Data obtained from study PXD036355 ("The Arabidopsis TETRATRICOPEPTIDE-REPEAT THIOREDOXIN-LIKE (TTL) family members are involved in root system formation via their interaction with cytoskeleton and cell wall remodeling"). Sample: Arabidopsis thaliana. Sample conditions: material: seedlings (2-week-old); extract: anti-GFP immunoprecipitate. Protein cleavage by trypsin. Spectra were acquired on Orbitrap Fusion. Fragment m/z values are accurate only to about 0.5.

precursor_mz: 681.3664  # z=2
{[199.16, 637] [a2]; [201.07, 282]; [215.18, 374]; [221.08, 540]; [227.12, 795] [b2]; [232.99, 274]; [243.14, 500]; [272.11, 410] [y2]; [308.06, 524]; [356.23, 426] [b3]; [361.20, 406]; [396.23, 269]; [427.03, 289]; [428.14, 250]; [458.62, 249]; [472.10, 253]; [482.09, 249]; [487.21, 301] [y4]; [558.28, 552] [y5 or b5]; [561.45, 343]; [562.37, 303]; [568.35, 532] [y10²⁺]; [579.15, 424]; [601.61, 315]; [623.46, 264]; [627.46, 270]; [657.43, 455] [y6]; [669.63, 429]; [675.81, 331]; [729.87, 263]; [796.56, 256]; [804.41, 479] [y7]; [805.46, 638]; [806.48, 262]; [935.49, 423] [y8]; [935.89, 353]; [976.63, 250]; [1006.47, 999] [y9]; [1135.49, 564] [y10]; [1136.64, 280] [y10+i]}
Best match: ILEAMFVASQPR
How sure: 99%
Modifications: none | Molecular formula: C61H100N16O17S | Calculated mass: 1360.7173 Da | Explained intensity: 43% | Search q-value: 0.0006 | Observed mass: 1360.718 Da